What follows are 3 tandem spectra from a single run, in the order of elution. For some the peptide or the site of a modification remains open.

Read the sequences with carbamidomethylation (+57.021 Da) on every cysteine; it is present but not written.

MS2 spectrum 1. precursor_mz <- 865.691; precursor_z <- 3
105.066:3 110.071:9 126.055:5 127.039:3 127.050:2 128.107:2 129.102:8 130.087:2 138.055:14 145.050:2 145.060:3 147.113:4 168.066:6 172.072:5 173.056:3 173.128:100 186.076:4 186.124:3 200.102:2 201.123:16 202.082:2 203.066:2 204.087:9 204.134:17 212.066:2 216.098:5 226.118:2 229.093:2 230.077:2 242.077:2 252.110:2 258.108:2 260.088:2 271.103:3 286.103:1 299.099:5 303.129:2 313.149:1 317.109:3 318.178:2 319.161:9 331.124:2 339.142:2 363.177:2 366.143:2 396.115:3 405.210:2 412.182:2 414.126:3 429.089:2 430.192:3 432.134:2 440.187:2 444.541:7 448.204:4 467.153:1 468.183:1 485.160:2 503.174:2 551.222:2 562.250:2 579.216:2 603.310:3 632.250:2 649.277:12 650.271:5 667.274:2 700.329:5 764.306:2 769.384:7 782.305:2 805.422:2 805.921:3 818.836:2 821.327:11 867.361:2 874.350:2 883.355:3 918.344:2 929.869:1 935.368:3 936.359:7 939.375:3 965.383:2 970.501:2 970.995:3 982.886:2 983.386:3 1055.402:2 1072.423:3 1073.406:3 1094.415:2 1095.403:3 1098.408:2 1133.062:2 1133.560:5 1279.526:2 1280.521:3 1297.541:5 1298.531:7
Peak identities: 110.071 is immonium H, 127.050 is int(GS-H2O), 129.102 is y1-H2O, 130.087 is y1-NH3, 145.060 is int(GS), 147.113 is y1, 172.072 is int(NG), 173.056 is int(N[Deamidated]G), 173.128 is a2, 186.124 is y2-H2O, 200.102 is int(AQ), 201.123 is b2, 202.082 is int(SN), 203.066 is int(SD), 204.134 is y2, 226.118 is int(PQ), 229.093 is int(NGG), 242.077 is int(GSD-H2O), 252.110 is int(NH), 258.108 is int(QE), 260.088 is int(GSD), 299.099 is int(DSN-H2O), 317.109 is int(DSN), 319.161 is y3, 331.124 is int(ESN), 339.142 is int(SNH), 363.177 is int(HPQ), 412.182 is b5-NH3, 430.192 is y4-H2O, 448.204 is y4, 468.183 is int(ESNH), 562.250 is y5, 632.250 is y6-NH3, 649.277 is y6, 764.306 is y7, 818.836 is y15++, 821.327 is y8, 874.350 is y16-H2O++, 883.355 is y16++, 918.344 is y9-H2O, 936.359 is y9, 965.383 is b19-NH3++, 1055.402 is y10-H2O, 1073.406 is y10, 1279.526 is b13-H2O, 1280.521 is b13-NH3, 1297.541 is b13, 1298.531 is y12
Top candidate: SLNGGSDAQESNHPQHN[Deamidated]GDSNEDGK
How sure: 0.70
Other contenders: SLN[Deamidated]GGSDAQESNHPQHNGDSNEDGK, probability 0.10; SLNGGSDAQESN[Deamidated]HPQHNGDSNEDGK, probability 0.10
These differ only in where the modification sits.

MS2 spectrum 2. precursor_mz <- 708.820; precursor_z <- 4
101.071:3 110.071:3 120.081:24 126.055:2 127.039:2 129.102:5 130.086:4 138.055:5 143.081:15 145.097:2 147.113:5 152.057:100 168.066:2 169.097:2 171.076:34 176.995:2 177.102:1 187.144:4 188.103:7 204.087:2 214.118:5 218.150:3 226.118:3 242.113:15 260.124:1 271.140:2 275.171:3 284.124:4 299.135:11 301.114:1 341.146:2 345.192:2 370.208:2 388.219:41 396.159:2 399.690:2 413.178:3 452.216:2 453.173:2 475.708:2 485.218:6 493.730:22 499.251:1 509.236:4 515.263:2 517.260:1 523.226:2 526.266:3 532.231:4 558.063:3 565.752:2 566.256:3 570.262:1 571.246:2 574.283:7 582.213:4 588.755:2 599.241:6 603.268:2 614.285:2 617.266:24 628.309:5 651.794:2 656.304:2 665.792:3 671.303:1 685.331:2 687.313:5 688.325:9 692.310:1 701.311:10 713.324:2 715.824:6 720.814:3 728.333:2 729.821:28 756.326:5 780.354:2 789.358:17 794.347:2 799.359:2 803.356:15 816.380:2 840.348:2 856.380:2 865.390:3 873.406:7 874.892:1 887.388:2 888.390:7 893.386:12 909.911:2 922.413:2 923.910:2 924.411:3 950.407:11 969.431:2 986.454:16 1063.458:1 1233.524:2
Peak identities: 101.071 is immonium Q, 110.071 is immonium H, 120.081 is immonium F, 129.102 is y1-H2O, 130.086 is y1-NH3, 143.081 is int(GP[Oxidation]-CO), 147.113 is y1, 169.097 is int(PA), 171.076 is int(GP[Oxidation]), 218.150 is y2, 226.118 is int(GPA), 242.113 is int(P[Oxidation]GA), 275.171 is y3, 284.124 is int(GP[Oxidation]P[Oxidation]), 299.135 is int(P[Oxidation]GQ), 301.114 is int(NGE), 341.146 is int(GP[Oxidation]P[Oxidation]G), 370.208 is y4-H2O, 388.219 is y4, 399.690 is y8-H2O++, 413.178 is int(P[Oxidation]GQN), 452.216 is int(P[Oxidation]P[Oxidation]GPA), 475.708 is b10++, 485.218 is y10-NH3++, 493.730 is y10++, 499.251 is y5-H2O, 509.236 is int(P[Oxidation]P[Oxidation]GPAG), 517.260 is y5, 523.226 is b11-H2O++, 532.231 is b11++, 570.262 is b6, 574.283 is y6, 588.755 is b12++, 599.241 is int(P[Oxidation]GQNGE), 614.285 is y13++, 617.266 is b13++, 665.792 is b14++, 671.303 is y7-NH3, 688.325 is y7, 692.310 is b15-H2O++, 701.311 is b15++, 720.814 is b16-H2O++, 728.333 is a8, 729.821 is b16++, 756.326 is b8, 794.347 is b17-H2O++, 799.359 is y8-NH3, 803.356 is b17++, 816.380 is y8, 856.380 is y9-NH3, 865.390 is a9, 873.406 is y9, 888.390 is b19++, 893.386 is b9, 922.413 is a10, 923.910 is b20++, 924.411 is b20++ 13C, 950.407 is b10, 969.431 is y10-NH3, 986.454 is y10, 1063.458 is b11, 1233.524 is b13
Top candidate: GGP[Oxidation]GERGEHGP[Oxidation]P[Oxidation]GPAGFP[Oxidation]GAP[Oxidation]GQNGEP[Oxidation]GAK
How sure: 0.65
Other contenders: something else, probability 0.35

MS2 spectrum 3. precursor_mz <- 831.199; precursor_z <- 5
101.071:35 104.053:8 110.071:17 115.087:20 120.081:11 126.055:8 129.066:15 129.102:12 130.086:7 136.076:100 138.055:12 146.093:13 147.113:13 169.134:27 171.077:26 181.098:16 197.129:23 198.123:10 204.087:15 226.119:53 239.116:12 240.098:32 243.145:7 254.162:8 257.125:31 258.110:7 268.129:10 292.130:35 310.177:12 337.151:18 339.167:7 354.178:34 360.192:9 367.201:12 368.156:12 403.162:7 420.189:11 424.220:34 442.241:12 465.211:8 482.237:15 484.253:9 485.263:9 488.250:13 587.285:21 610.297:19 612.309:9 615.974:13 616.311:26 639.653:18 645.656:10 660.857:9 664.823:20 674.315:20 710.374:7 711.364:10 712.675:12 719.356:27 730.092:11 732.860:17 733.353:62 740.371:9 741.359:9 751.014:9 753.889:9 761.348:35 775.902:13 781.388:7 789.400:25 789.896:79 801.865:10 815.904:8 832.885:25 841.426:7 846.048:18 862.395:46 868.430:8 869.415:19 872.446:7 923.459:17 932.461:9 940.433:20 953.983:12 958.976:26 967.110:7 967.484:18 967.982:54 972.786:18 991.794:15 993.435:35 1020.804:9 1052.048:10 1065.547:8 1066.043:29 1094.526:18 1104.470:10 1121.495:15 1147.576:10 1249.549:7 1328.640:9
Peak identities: 101.071 is immonium Q, 104.053 is immonium M, 110.071 is immonium H, 129.102 is y1-H2O, 130.086 is y1-NH3, 136.076 is immonium Y, 147.113 is y1, 169.134 is int(PV-CO), 197.129 is int(PV), 198.123 is int(PQ-CO), 226.119 is int(PQ), 240.098 is int(EQ-H2O), 254.162 is b2, 257.125 is int(QQ), 258.110 is int(EQ), 292.130 is int(YQ), 310.177 is y2, 354.178 is int(QQP), 360.192 is int(PVY), 367.201 is y3, 420.189 is int(YQQ), 424.220 is y4, 482.237 is int(QQPQ), 484.253 is b4, 485.263 is int(PHHI), 488.250 is int(PVYQ), 587.285 is y5, 610.297 is int(PQQQQ), 612.309 is b5, 616.311 is int(PVYQQ), 645.656 is b17+++, 664.823 is b11++, 674.315 is y6, 710.374 is int(PQPHHI), 733.353 is b12++, 740.371 is b6, 761.348 is y7, 781.388 is b13-NH3++, 789.896 is b13++, 801.865 is y14++, 862.395 is y8, 869.415 is b7, 923.459 is b16-H2O++, 932.461 is b16++, 958.976 is b17-H2O++, 967.982 is b17++, 993.435 is y9, 1066.043 is b19++, 1094.526 is b9, 1104.470 is y10-NH3, 1121.495 is y10, 1147.576 is b20++, 1249.549 is y11, 1328.640 is b11
Top candidate: RPTEQQQ[Deamidated]PQPHHIPTSAPVYQQPQQQQMTSSYGGYK
How sure: 0.45
Other contenders: RPTEQQQPQ[Deamidated]PHHIPTSAPVYQQPQQQQMTSSYGGYK, probability 0.25; RPTEQQ[Deamidated]QPQPHHIPTSAPVYQQPQQQQMTSSYGGYK, probability 0.25
These differ only in where the modification sits.

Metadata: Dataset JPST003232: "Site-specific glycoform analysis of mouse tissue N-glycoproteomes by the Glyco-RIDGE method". Organism of origin: Mus musculus. Tissue proteins digested, glycopeptides enriched and desialylated (sialidase), optionally fractionated on ODS; analysed on monolithic column nanoLC with LTQ Orbitrap Velos, data-dependent HCD. Recorded for this sample: material: spleen. Enzymatic digestion was performed using trypsin. The instrument used was LTQ Orbitrap Velos.